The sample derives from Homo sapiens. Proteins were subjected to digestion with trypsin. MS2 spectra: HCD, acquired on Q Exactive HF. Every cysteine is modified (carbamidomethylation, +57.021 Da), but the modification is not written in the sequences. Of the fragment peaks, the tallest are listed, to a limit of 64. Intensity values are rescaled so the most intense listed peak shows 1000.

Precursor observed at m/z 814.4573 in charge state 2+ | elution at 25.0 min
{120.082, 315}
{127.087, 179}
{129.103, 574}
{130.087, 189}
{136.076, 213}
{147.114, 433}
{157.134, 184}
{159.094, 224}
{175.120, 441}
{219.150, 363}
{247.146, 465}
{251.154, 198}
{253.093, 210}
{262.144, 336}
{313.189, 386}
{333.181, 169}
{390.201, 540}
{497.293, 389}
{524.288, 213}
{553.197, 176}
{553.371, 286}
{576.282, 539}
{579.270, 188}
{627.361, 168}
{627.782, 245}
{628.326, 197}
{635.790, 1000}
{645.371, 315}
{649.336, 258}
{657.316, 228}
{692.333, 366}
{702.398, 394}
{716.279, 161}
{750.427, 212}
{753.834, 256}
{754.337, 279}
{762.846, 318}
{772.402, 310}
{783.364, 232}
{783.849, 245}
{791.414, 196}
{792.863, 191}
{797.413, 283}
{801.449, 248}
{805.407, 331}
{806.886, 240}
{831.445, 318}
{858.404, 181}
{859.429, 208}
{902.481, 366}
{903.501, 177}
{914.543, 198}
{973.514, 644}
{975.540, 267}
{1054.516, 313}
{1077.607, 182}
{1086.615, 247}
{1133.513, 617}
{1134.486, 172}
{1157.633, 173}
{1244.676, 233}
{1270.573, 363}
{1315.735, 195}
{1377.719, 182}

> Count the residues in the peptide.
Number of residues: 17.

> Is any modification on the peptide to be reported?
No.

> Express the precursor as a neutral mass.
1626.900 Da, calculated as (m/z − 1.00728) × 2.

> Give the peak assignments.
y1-H2O	129.10
y1-NH3	130.09
y1	147.11
a2	157.13
imm(W)	159.09
b3	313.19
b6-H2O	524.29
y7	645.37
y8	831.45
y9	902.48
y10	973.51
y11	1086.62
y12	1157.63
y13	1244.68
y14	1315.74

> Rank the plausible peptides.
ALQASALAAWGGKAANK
Confidence in the match: almost certain
Alternative assignments: -
Further peaks fit a co-eluting peptide: FVIHCNSPVWGADK/2 at m/z 815.41, with b2 247.15, y4 390.20, y5 576.28, b5 657.32, y7 772.40, y8 859.43, b9 1054.52, y10 1133.51, y11 1270.57